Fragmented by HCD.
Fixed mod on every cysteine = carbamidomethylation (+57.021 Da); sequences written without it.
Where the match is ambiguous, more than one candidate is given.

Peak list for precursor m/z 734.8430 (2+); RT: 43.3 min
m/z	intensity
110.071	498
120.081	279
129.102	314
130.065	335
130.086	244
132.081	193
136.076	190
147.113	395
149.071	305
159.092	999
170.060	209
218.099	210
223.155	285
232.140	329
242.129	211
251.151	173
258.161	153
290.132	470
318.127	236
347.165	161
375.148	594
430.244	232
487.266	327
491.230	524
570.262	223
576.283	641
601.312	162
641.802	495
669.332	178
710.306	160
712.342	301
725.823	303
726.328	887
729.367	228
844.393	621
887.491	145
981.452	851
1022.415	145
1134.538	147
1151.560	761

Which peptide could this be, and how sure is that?
WMGLHDQNGPWK (99%)

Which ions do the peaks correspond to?
147.113 is y1 | 430.244 is y3 | 487.266 is y4 | 601.312 is y5 | 729.367 is y6 | 844.393 is y7 | 981.452 is y8 | 491.230 is y8 2+ | 1151.560 is y10 | 576.283 is y10 2+ | 641.802 is y11 2+ | 318.127 is b2 | 375.148 is b3 | 129.102 is y1-H2O | 130.086 is y1-NH3 | 712.342 is y6-NH3 | 1134.538 is y10-NH3 | 1022.415 is b9-NH3 | 290.132 is a2 | 726.328 is precursor-NH3 2+ | 223.155 is int(LH-CO) | 251.151 is int(LH) | 110.071 is Imm-H | 159.092 is Imm-W

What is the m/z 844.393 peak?
At m/z 844.393: y7, corresponding to the last 7 residues (DQNGPWK), charge 1+.